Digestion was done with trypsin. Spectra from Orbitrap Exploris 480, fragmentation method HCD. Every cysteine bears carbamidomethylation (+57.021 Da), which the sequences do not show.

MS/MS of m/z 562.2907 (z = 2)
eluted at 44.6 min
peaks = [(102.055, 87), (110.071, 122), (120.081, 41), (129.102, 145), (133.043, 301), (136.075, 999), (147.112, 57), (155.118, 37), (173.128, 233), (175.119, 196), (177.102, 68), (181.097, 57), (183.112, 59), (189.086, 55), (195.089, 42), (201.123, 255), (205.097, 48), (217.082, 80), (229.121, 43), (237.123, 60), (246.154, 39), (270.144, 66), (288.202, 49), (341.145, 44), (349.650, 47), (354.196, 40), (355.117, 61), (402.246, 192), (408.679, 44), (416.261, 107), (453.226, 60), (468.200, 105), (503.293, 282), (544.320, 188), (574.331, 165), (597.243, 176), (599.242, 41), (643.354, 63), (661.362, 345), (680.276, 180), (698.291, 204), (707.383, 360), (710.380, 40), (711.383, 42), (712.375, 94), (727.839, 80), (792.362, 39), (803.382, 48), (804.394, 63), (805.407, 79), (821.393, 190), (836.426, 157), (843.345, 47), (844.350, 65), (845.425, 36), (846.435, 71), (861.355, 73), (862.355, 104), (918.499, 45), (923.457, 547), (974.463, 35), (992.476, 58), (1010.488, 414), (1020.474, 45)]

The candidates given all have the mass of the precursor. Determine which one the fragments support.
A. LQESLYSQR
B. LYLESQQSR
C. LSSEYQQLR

Answer: C

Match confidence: near certain
Ion assignments:
- 102.055: immonium E
- 136.075: immonium Y
- 173.128: a2+
- 175.119: y1+
- 183.112: b2-H2O+
- 189.086: SE-CO internal
- 201.123: b2+
- 217.082: SE internal
- 270.144: b3-H2O+
- 288.202: y2+
- 354.196: y5++
- 416.261: y3+
- 453.226: y7-H2O++
- 544.320: y4+
- 707.383: y5+
- 836.426: y6+
- 923.457: y7+
- 992.476: y8-H2O+
- 1010.488: y8+